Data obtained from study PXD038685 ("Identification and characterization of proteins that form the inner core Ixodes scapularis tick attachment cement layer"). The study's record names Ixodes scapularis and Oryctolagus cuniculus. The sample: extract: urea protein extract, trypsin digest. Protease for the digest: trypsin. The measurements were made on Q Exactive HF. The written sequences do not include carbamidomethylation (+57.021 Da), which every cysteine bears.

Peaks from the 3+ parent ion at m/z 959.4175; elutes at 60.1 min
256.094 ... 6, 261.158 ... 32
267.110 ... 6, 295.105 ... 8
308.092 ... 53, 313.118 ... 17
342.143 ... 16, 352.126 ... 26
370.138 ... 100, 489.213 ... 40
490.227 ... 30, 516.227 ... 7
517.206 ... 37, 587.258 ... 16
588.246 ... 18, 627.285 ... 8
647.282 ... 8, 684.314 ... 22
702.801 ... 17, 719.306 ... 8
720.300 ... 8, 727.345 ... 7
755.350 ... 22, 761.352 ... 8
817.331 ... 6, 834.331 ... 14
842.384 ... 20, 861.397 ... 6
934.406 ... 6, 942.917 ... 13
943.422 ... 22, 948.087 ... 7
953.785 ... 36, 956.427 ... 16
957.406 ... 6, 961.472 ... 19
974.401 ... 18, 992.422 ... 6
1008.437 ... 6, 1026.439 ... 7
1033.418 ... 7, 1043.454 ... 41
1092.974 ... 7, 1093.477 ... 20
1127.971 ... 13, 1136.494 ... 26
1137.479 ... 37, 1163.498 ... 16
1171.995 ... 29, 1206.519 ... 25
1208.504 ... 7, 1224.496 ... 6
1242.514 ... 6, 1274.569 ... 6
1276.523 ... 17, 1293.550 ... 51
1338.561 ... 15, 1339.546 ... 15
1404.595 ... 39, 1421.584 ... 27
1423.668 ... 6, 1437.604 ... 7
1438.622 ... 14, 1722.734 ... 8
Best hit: QGSGGFASGNEYSNVQSYSNSAGHNDNK, probability 99%
Calculated mass: 2875.2030 Da; Error: +9.6 ppm; Backbone bonds with an ion: 16 of 27; Protein: Secreted salivary gland peptide, putative (IscW_ISCW021561, B7Q6K0); Protein positions: 24-51; Organism: Ixodes scapularis; Residues the ladder does not order: Q1-F6, G9-E11, N14-Q16, N25-D26, N27-K28
Assigned peaks: 256.094 b3-NH3; 261.158 y2; 313.118 b4-NH3; 370.138 b5-NH3; 490.227 y4; 516.227 b6-H2O; 517.206 b6-NH3; 587.258 b7-H2O; 588.246 b7-NH3; 627.285 y5; 647.282 y12(2+); 684.314 y6; 702.801 y13-NH3(2+); 755.350 y7; 842.384 y8; 861.397 y16(2+); 934.406 y17-NH3(2+); 942.917 y17(2+); 943.422 y17(2+) M+1; 956.427 y9; 974.401 b11-H2O; 992.422 b11; 1026.439 y10-NH3; 1043.454 y10; 1092.974 y20(2+); 1127.971 y21-NH3(2+); 1136.494 y21(2+); 1137.479 b12-H2O; 1163.498 y22-NH3(2+); 1171.995 y22(2+); 1206.519 y11; 1224.496 b13-H2O; 1242.514 b13; 1276.523 y12-NH3; 1293.550 y12; 1338.561 b14-H2O; 1339.546 b14-NH3; 1404.595 y13-NH3; 1437.604 b15-H2O; 1438.622 b15-NH3